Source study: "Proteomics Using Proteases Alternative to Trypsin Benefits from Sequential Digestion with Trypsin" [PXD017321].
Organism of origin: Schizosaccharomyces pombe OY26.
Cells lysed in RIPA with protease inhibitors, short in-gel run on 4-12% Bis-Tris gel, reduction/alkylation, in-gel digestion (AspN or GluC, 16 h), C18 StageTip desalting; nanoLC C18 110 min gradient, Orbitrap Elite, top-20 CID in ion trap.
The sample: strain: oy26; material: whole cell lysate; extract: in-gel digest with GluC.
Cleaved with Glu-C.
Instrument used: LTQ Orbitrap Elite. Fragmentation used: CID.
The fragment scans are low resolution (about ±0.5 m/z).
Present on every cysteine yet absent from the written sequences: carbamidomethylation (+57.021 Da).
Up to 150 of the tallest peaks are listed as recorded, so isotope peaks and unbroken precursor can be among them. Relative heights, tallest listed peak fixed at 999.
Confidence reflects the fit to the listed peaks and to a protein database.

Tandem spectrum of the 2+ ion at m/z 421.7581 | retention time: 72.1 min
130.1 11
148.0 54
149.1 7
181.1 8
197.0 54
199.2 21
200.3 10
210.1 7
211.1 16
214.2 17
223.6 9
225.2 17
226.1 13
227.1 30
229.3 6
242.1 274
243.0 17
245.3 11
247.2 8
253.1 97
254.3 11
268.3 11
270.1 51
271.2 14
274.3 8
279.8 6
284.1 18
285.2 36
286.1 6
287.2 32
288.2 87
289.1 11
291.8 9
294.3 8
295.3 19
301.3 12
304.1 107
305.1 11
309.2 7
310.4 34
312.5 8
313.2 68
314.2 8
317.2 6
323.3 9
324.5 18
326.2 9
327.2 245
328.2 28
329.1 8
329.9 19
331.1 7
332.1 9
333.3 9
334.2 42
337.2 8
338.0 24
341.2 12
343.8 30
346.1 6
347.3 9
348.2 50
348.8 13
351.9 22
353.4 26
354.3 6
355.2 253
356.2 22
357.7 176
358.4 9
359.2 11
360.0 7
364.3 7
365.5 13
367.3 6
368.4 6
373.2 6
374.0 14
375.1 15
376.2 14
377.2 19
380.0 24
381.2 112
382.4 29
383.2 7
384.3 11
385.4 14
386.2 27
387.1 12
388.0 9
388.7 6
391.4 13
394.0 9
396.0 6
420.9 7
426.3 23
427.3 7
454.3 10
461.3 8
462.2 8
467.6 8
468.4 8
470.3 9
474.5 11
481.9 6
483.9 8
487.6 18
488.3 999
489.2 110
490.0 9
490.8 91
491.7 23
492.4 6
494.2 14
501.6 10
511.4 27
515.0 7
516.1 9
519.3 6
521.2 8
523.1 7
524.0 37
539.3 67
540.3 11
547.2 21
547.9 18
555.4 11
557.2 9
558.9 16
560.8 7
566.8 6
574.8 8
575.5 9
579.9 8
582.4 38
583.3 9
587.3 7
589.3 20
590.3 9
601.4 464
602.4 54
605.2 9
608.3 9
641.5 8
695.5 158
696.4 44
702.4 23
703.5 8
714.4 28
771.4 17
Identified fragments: 148.0 -> y1 +E, 304.1 -> y2 +R, 488.3 -> y4 +AL, 601.4 -> y5 +L, 714.4 -> y6 +L, 357.7 -> y6++, 386.2 -> y7++ +G, 242.1 -> b3 +AGL, 355.2 -> b4 +L, 426.3 -> b5 +A, 539.3 -> b6 +L, 695.5 -> b7 +R, 287.2 -> y2-NH3, 327.2 -> a4, 511.4 -> a6, 356.2 -> b4 isotope, 427.3 -> b5 isotope, 489.2 -> y4 isotope, 540.3 -> b6 isotope, 602.4 -> y5 isotope
Candidates, best first:
* AGLLALRE (secure)
Theoretical neutral mass: 841.5022 Da
Explained intensity: 59%
Organism: Schizosaccharomyces pombe
Precursor neutral mass: 841.502 Da